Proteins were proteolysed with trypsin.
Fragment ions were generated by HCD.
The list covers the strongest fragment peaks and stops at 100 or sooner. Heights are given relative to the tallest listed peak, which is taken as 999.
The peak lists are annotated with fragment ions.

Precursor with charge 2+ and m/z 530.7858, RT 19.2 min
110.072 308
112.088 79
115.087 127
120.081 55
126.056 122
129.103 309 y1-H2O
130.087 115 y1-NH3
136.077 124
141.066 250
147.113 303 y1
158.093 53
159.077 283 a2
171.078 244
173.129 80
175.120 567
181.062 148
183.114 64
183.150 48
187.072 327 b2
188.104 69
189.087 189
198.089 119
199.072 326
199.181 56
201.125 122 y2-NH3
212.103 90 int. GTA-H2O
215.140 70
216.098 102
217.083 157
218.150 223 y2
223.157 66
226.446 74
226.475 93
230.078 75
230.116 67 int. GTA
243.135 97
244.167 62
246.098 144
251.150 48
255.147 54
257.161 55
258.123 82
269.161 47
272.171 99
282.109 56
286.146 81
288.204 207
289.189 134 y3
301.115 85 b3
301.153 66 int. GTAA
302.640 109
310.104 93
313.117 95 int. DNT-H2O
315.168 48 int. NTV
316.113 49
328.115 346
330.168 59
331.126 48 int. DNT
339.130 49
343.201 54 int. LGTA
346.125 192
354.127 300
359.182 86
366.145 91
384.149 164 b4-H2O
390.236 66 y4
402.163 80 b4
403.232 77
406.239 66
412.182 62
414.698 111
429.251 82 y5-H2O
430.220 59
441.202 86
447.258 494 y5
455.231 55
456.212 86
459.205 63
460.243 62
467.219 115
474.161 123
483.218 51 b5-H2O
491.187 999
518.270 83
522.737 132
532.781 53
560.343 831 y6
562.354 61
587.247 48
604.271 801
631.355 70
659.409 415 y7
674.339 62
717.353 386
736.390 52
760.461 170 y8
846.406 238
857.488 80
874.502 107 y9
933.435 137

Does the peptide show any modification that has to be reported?
No.

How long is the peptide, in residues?
It has 11 residues.

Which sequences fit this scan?
ADNTVLGTAAK
Confidence: near certain

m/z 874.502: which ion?
Assignment for m/z 874.502: y9, i.e. the last 9 residues (NTVLGTAAK), charge 1+.

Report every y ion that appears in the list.
y1, y2, y3, y4, y5, y6, y7, y8 and y9.

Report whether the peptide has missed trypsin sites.
None were missed.

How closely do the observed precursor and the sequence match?
+1.0 ppm, based on a calculated m/z of 530.7853.